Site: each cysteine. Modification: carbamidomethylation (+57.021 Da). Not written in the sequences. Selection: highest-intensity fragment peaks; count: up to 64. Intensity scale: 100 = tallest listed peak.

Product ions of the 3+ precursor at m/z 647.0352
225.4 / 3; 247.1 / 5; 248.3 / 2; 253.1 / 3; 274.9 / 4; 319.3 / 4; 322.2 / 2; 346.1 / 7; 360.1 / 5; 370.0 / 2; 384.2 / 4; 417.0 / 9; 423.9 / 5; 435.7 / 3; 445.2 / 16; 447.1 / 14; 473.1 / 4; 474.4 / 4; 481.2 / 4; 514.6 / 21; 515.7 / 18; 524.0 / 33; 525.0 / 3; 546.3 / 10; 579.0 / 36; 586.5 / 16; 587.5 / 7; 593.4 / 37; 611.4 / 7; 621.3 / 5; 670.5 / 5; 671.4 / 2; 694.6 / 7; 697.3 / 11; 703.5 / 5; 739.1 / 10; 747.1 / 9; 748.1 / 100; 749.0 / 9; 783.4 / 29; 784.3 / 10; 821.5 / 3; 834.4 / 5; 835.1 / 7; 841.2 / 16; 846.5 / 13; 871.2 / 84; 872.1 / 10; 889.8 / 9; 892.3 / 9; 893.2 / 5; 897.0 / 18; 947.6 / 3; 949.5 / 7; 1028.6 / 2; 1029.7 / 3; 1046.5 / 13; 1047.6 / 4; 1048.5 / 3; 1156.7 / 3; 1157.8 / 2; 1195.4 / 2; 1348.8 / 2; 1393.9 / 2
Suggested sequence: VVFVPGALPGEEVVVQATK (99%)
Calculated monoisotopic mass: 1938.0826 Da
Mass error: +0.6 ppm
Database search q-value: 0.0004
Source protein: Uncharacterized RNA methyltransferase YfjO (yfjO, O31545)
Position in protein: 39-57
Observed mass: 1938.084 Da
Residues whose order the peaks leave open: P5-L8, P9-E12
Annotated peaks: {"319.3": "y3", "346.1": "b3", "445.2": "b4", "447.1": "y4", "546.3": "y5", "579.0": "y11++", "697.3": "b14++", "739.1": "y15-H2O++", "747.1": "b15++", "748.1": "y15++", "783.4": "b8", "784.3": "b8 M+1", "846.5": "b17++", "871.2": "y17++", "897.0": "b18++", "1156.7": "y11", "1157.8": "y11 M+1", "1195.4": "b12"}

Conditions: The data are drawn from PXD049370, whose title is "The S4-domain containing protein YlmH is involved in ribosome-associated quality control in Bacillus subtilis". The material is from Bacillus subtilis subsp. subtilis str. 168. Experimental condition: strain: 168; material: cells; medium: LB; extract: anti-FLAG affinity pull-down, in-gel tryptic digest. For digestion, trypsin was used. Run on Q Exactive Plus. Fragments were measured at unit resolution, so match them within 0.5 m/z.